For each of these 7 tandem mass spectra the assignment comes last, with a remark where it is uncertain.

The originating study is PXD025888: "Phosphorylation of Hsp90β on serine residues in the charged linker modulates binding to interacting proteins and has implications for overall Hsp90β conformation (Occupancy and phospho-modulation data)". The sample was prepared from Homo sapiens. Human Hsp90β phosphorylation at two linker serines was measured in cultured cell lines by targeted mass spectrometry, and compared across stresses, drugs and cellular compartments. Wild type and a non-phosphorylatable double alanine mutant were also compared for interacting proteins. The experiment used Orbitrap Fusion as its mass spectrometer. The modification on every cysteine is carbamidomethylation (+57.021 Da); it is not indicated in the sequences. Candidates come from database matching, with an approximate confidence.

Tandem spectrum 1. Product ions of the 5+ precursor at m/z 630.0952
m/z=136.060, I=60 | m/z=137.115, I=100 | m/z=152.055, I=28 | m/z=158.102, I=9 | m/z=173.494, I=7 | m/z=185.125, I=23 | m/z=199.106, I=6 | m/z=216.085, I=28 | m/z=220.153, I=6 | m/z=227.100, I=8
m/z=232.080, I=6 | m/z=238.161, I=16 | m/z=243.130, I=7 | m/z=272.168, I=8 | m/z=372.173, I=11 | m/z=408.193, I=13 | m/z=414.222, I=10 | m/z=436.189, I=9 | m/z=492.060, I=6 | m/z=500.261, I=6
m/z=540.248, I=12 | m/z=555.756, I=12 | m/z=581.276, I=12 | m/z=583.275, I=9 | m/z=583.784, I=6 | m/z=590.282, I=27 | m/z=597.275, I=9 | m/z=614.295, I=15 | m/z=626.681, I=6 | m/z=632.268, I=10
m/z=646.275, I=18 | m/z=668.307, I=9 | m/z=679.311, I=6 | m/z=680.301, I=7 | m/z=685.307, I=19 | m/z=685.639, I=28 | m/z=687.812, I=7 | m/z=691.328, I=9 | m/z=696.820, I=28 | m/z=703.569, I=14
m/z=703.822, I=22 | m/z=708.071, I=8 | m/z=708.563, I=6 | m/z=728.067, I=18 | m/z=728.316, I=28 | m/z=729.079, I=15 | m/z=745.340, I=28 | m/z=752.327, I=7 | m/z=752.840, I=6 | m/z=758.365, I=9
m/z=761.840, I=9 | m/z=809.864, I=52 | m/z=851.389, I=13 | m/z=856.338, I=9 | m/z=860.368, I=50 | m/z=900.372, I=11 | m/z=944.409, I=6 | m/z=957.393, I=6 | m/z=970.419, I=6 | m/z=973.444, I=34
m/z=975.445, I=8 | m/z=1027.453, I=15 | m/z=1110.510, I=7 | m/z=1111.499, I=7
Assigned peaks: -
Best match: no peptide assigned

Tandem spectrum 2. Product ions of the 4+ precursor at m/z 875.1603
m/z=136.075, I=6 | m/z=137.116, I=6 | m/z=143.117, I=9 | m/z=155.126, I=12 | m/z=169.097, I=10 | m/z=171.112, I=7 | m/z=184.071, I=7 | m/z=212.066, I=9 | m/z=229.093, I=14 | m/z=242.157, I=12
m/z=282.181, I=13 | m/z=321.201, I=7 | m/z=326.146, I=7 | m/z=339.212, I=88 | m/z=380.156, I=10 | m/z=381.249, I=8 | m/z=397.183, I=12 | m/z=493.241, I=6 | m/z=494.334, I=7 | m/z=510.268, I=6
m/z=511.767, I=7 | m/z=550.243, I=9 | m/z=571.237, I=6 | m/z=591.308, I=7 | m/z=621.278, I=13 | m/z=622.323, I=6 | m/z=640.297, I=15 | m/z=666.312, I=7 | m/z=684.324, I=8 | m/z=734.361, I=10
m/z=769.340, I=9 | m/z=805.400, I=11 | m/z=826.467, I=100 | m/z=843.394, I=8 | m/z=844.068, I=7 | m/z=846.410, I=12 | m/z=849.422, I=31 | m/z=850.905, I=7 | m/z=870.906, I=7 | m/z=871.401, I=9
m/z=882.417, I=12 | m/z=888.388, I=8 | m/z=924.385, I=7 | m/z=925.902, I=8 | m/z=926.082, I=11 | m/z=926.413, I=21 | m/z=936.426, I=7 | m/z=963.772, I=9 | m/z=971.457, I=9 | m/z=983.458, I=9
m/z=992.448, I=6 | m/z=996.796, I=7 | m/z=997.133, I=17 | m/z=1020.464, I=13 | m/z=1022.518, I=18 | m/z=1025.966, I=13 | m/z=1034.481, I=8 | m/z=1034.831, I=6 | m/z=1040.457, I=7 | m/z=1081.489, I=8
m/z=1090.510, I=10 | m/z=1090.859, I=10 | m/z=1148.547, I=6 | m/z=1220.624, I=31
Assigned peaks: -
Best match: no confident match

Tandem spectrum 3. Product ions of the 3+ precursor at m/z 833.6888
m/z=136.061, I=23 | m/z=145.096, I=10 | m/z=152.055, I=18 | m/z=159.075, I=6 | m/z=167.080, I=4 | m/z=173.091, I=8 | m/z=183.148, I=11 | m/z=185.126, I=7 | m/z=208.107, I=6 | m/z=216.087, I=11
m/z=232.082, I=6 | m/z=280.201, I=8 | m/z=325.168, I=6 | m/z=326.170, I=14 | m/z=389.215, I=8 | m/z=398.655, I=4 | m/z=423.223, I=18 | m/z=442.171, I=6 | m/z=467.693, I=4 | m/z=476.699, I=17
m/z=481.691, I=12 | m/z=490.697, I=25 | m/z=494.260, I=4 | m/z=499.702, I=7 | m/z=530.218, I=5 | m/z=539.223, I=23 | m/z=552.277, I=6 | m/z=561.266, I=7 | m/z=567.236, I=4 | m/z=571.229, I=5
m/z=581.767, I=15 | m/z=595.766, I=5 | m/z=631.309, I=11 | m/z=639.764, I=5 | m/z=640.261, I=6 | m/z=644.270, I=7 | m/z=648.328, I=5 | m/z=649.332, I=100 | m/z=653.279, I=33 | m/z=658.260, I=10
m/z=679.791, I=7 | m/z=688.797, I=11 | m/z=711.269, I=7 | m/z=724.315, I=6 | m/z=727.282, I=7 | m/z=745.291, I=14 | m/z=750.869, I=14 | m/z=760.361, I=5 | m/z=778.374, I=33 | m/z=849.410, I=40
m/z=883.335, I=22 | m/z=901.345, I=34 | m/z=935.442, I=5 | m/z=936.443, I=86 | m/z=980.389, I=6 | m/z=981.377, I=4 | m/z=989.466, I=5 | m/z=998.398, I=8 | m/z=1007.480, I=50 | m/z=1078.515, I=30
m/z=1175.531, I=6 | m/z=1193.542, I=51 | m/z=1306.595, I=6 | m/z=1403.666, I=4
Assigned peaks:
185.126,y1 +R[Label:13C(6)15N(4)]
389.215,y3 +GF
552.277,y4 +Y
649.332,y5 +P
325.168,y5 2+
778.374,y6 +E
849.410,y7 +A
936.443,y8 +S
1007.480,y9 +A
1078.515,y10 +A
1193.542,y11 +D
1403.666,y13 +PI
750.869,y14 2+ +P
173.091,b2 +TA
571.229,b5 +TCH
658.260,b6 +S
745.291,b7 +S
711.269,b13 2+
760.361,y6-H2O
989.466,y9-H2O
1175.531,y11-H2O
727.282,b7-H2O
901.345,b9-H3PO4
998.398,b10-H3PO4
499.702,b10-H3PO4 2+
145.096,a2
159.075,internal AS
326.170,internal PID
423.223,internal PPID
494.260,internal PPIDA
Best match: TATCHSSSS[Phospho]PPIDAASAEPYGFR[Label:13C(6)15N(4)]
Probability: 0.70
Could also be: TATCHSSS[Phospho]SPPIDAASAEPYGFR[Label:13C(6)15N(4)] 0.20
These differ only in where the modification sits.

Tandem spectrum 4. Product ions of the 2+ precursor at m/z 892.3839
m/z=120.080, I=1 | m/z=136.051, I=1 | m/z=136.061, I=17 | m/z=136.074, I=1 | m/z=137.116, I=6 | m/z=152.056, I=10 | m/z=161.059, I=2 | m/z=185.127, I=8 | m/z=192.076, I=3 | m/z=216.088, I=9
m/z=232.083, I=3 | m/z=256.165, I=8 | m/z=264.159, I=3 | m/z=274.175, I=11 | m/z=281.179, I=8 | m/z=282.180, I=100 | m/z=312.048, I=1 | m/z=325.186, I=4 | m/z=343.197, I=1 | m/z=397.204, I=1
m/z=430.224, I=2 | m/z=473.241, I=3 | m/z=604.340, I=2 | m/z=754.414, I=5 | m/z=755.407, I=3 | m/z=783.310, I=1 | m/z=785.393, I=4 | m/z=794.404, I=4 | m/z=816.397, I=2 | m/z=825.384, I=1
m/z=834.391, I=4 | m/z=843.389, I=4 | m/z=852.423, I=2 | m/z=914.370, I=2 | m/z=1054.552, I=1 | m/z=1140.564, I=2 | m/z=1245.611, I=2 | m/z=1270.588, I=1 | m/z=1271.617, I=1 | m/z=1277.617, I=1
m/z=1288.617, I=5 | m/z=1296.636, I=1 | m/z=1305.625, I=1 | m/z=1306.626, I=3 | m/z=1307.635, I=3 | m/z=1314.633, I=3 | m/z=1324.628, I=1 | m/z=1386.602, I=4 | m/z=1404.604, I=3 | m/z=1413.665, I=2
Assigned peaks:
185.127,y1 +R[Label:13C(6)15N(4)]
282.180,y2 +P
397.204,y3 +D
754.414,y6 +PFI
274.175,b2 +HK[Label:13C(6)15N(2)]
1245.611,y11-H3PO4
256.165,b2-H2O
343.197,b3-H3PO4
430.224,b4-H3PO4
1404.604,b12-H3PO4
843.389,precursor-H3PO4 2+
473.241,internal PFID
120.080,imm F
755.407,y6 isotope
Best match: HK[Label:13C(6)15N(2)]S[Phospho]SSSFT[Phospho]PFIDPR[Label:13C(6)15N(4)]
Probability: 0.40
Could also be: HK[Label:13C(6)15N(2)]S[Phospho]SSS[Phospho]FTPFIDPR[Label:13C(6)15N(4)] 0.25; HK[Label:13C(6)15N(2)]S[Phospho]SS[Phospho]SFTPFIDPR[Label:13C(6)15N(4)] 0.20; HK[Label:13C(6)15N(2)]S[Phospho]S[Phospho]SSFTPFIDPR[Label:13C(6)15N(4)] 0.05
These differ only in where the modification sits.

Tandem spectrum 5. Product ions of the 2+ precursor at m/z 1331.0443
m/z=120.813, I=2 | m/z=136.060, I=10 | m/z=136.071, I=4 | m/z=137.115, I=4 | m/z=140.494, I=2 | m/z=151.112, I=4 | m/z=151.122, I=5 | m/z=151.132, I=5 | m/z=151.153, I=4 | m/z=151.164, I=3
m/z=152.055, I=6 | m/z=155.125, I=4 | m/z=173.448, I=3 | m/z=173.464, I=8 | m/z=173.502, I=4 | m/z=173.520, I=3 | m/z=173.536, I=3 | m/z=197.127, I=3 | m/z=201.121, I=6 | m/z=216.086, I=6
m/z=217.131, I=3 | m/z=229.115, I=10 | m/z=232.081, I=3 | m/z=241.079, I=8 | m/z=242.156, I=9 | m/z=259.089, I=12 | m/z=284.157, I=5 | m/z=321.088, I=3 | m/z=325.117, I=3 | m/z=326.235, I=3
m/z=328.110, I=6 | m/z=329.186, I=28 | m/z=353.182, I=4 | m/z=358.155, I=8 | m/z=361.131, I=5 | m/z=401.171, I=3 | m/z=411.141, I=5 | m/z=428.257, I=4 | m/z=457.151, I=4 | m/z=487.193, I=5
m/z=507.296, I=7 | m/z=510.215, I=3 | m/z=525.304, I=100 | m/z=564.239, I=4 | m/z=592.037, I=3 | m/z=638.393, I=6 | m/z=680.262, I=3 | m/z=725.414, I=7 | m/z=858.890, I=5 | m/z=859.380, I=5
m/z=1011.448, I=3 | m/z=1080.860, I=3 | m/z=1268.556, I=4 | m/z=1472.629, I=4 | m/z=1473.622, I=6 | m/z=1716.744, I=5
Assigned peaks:
155.125,y1 +K[Label:13C(6)15N(2)]
242.156,y2 +S
329.186,y3 +S
428.257,y4 +V
525.304,y5 +P
638.393,y6 +L
725.414,y7 +S
229.115,b2 +VE
358.155,b3 +E
487.193,b4 +E
137.115,y1-H2O
507.296,y5-H2O
1268.556,y12-H3PO4
1472.629,y14-H3PO4
1716.744,y16-H3PO4
858.890,y16-H3PO4 2+
201.121,a2
197.127,internal PV
241.079,internal EE-H2O
259.089,internal EE
284.157,internal PVS
361.131,internal STGD
564.239,internal PFGFD
859.380,y16-H3PO4 2+ isotope
1473.622,y14-H3PO4 isotope
Best match: VEEESTGDPFGFDS[Phospho]DDESLPVSSK[Label:13C(6)15N(2)]
Probability: 0.95
Modifications: phosphorylation on S14 and a heavy SILAC label on K24
Calculated monoisotopic mass: 2660.0782 Da
Precursor mass error: -1.6 ppm
Intensity explained: 68%

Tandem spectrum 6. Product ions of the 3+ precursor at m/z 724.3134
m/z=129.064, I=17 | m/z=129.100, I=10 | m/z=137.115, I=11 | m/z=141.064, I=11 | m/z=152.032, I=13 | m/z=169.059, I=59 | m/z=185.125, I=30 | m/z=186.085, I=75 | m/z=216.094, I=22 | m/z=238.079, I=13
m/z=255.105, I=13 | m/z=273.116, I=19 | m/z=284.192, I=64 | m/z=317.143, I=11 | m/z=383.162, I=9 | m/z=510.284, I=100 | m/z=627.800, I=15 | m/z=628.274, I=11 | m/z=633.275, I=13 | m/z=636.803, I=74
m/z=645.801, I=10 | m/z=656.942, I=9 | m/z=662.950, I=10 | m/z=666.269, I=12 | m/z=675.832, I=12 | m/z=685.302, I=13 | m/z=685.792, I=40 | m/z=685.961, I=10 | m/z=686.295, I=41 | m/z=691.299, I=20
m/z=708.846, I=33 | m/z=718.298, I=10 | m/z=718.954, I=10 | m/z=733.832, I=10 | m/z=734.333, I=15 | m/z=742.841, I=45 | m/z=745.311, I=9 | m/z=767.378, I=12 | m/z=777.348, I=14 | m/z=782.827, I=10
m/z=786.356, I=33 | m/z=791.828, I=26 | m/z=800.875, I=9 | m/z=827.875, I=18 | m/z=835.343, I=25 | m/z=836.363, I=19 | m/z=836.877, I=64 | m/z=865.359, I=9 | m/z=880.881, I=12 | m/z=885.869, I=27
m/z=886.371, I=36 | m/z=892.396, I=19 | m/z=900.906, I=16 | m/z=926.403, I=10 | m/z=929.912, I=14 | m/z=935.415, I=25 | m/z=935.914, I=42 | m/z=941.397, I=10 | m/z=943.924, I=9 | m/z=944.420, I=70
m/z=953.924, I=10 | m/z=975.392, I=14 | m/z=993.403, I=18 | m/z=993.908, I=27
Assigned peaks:
185.125,y1 +R[Label:13C(6)15N(4)]
284.192,y2 +V
510.284,y4 +PE
865.359,y7 +TSS[Phospho]
685.792,y11 2+
791.828,y13 2+ +PD
835.343,y14 2+ +S
885.869,y15 2+ +T
186.085,b2 +GQ
273.116,b3 +S
686.295,b7
767.378,y7-H3PO4
636.803,y11-H3PO4 2+
742.841,y13-H3PO4 2+
782.827,y13-H2O 2+
786.356,y14-H3PO4 2+
836.877,y15-H3PO4 2+
900.906,y16-H3PO4 2+
944.420,y17-H3PO4 2+
169.059,b2-NH3
255.105,b3-H2O
383.162,b4-H2O
718.298,precursor-H2O 3+
216.094,internal QS
317.143,internal SQT
886.371,y15 2+ isotope
Best match: GQSQTSPDHR[Label:13C(6)15N(4)]SDTSS[Phospho]PEVR[Label:13C(6)15N(4)]
Probability: 0.80
Could also be: GQSQTSPDHR[Label:13C(6)15N(4)]SDTS[Phospho]SPEVR[Label:13C(6)15N(4)] 0.10
These differ only in where the modification sits.

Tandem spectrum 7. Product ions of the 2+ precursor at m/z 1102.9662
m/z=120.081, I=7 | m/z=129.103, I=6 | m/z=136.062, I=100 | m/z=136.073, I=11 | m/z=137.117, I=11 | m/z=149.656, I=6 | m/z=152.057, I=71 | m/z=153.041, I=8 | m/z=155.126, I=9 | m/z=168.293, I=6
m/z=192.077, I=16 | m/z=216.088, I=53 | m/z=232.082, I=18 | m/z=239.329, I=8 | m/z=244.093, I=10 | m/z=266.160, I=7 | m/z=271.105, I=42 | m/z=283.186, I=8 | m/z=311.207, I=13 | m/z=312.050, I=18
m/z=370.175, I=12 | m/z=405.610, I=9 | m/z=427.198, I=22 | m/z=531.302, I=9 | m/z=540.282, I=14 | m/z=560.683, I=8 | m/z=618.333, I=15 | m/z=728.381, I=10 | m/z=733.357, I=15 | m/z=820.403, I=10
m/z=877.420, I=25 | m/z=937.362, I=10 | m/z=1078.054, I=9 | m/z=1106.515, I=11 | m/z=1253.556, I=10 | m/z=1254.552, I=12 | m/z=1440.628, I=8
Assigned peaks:
155.126,y1 +K[Label:13C(6)15N(2)]
283.186,y2 +Q
531.302,y4 +TF
618.333,y5 +S
733.357,y6 +D
820.403,y7 +S
877.420,y8 +G
1106.515,y10 +ND
1253.556,y11 +F
137.117,y1-H2O
266.160,y2-NH3
271.105,b3-H3PO4
370.175,b4-H3PO4
427.198,b5-H3PO4
540.282,b6-H3PO4
120.081,imm F
1254.552,y11 isotope
Best match: S[Phospho]NSVGIQDAFNDGSDSTFQK[Label:13C(6)15N(2)]
Probability: 0.55
Could also be: SNS[Phospho]VGIQDAFNDGSDSTFQK[Label:13C(6)15N(2)] 0.40
These differ only in where the modification sits.